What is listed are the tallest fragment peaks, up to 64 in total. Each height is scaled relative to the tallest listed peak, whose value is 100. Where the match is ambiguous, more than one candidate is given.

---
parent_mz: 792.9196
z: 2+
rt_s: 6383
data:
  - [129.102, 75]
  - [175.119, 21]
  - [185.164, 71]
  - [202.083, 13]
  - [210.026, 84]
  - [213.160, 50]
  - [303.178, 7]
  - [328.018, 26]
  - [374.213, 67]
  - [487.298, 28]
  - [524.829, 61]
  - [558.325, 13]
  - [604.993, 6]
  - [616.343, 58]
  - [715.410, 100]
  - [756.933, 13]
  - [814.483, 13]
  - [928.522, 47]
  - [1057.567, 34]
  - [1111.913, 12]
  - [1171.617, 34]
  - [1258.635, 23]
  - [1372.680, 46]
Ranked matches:
1. LVNSNENVVEIAQR: 99%
Modified residues: none
Formula: C66H113N21O24
Precursor error: -1.3 ppm
Intensity explained: 68%
Bonds covered: 12 of 13
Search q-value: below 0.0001
Protein match: KAP NTPase domain-containing protein (PP_1936, Q88LJ5)
Residues: 678-691
Protein's organism: Pseudomonas putida
Measured neutral mass: 1583.825 Da
Stretches of unproven order: L1-V2
Fragment annotation: 175.12 (y(1)); 185.16 (a(2)); 202.08 (int. NS); 213.16 (b(2)); 303.18 (y(2)); 374.21 (y(3)); 487.30 (y(4)); 616.34 (y(5)); 715.41 (y(6)); 814.48 (y(7)); 928.52 (y(8)); 1057.57 (y(9)); 1171.62 (y(10)); 1258.64 (y(11)); 1372.68 (y(12))

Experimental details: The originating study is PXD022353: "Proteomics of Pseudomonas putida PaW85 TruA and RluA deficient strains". Sample organism: Pseudomonas putida KT2440. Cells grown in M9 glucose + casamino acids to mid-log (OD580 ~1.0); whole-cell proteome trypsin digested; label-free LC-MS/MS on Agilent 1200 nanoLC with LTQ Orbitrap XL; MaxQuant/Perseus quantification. Experimental condition: strain: PaW85 (KT2440 isogenic); material: whole cells; genotype: rluA deletion; medium: M9 glucose + casamino acids; time: mid-log phase. The protease here was trypsin. Measured on LTQ Orbitrap XL.